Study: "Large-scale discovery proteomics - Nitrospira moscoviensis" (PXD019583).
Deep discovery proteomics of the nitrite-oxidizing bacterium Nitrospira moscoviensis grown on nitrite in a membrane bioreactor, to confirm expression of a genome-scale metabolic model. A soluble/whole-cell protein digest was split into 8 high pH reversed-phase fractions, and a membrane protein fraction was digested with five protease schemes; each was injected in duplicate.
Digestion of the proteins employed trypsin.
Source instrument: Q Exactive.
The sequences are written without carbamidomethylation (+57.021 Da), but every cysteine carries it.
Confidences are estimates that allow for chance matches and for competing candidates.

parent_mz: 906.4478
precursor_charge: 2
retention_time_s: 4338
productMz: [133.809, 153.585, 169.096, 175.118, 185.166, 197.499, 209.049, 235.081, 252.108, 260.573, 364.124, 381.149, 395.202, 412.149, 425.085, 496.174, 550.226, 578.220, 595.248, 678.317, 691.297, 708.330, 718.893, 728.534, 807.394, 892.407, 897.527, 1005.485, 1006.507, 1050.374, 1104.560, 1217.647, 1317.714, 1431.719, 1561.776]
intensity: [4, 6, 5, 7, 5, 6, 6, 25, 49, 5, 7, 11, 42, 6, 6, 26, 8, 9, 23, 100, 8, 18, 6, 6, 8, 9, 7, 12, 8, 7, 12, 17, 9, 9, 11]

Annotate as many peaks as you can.
175.12 y1; 395.20 y3; 678.32 y6; 892.41 y8; 1005.49 y9; 1104.56 y10; 1217.65 y11; 252.11 b2; 381.15 b3; 496.17 b4; 595.25 b5; 708.33 b6; 807.39 b7; 235.08 b2-NH3; 364.12 b3-NH3; 578.22 b5-NH3; 691.30 b6-NH3; 169.10 int. PA

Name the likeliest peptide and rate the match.
NHEDVLVLVDPADYGR
Reliability: almost certain, 99%